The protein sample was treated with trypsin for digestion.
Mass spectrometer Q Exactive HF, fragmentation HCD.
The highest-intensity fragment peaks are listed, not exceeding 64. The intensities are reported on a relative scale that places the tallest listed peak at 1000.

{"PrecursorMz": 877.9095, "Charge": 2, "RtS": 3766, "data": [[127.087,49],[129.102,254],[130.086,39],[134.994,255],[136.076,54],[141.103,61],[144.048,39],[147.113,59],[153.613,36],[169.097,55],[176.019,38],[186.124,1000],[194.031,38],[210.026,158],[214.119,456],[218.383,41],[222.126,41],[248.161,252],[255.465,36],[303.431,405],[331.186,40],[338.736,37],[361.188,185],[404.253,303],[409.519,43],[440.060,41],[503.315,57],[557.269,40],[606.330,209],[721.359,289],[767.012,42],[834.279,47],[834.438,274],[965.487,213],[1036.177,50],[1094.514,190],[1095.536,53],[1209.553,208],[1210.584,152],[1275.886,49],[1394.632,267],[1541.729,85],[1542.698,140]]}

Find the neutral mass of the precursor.
1753.804 Da, from (m/z − 1.00728) × 2.

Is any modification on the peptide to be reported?
No, nothing to report.

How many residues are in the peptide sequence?
16 residues long.

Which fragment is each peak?
147.113 → y1 +K
248.161 → y2 +T
404.253 → y4 +GV
503.315 → y5 +V
606.330 → y6 +C
721.359 → y7 +D
834.438 → y8 +I
965.487 → y9 +M
1094.514 → y10 +E
1209.553 → y11 +D
1394.632 → y13 +GQ
214.119 → b2 +NV
361.188 → b3 +F
129.102 → y1-H2O
130.086 → y1-NH3
186.124 → a2

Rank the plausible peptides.
NVFGQDEMIDCVGVTK
Probability: 99%
Close rivals: none

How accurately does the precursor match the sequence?
Referenced to the computed m/z of 877.9080, the error is +1.7 ppm.

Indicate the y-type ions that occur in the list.
y1, y2, y4, y5, y6, y7, y8, y9, y10, y11 and y13.

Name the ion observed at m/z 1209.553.
m/z 1209.553 is labelled y11, which refers to the last 11 residues (DEMIDCVGVTK), charge 1+.

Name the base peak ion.
Identity of m/z 186.124: a2 - the first 2 residues (NV), charge 1+, minus CO.